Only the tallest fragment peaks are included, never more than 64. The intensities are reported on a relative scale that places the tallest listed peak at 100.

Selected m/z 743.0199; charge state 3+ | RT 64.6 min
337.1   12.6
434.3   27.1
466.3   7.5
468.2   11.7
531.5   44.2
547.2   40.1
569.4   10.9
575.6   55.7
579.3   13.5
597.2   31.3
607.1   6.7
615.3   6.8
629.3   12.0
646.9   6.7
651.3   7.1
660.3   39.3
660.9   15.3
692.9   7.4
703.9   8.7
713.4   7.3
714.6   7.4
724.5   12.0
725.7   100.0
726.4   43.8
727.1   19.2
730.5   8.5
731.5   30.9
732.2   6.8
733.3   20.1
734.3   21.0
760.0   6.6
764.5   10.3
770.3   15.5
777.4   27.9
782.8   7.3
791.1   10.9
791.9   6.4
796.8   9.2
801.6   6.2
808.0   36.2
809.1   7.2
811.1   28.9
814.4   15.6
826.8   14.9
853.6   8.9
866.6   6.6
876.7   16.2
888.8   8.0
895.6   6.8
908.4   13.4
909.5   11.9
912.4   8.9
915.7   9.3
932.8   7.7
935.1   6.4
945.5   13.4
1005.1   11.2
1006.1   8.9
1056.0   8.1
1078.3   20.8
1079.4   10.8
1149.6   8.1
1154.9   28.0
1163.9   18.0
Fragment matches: 866.6 y7, 547.2 y9^2, 1149.6 y10, 575.6 y10^2, 660.3 y12^2, 725.7 y13^2, 782.8 y14^2, 811.1 y15^2, 876.7 y16^2, 912.4 y17^2, 607.1 b6, 777.4 b8, 908.4 b9, 1078.3 b11, 853.6 b17^2, 888.8 b18^2, 945.5 b19^2, 651.3 y12-H2O^2, 579.3 a6, 1079.4 b11 M+1
Proposed peptides: {"STSEAMGIMGIGPEEQSAIYR": 0.90}
PTMs: none
Molecular formula: C93H151N25O34S2
Monoisotopic mass: 2226.0297 Da
Precursor error: +3.7 ppm
Share of listed intensity explained: 41%
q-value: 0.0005
Protein's organism: Magallana gigas

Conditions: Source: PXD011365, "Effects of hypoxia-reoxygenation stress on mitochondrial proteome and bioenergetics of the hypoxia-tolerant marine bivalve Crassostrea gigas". Source species: Magallana gigas. Conditions of this sample: material: gill mitochondria. The digestion used trypsin. For these spectra the fragmentation method was CID. Expect fragment mass errors of up to 0.5 m/z.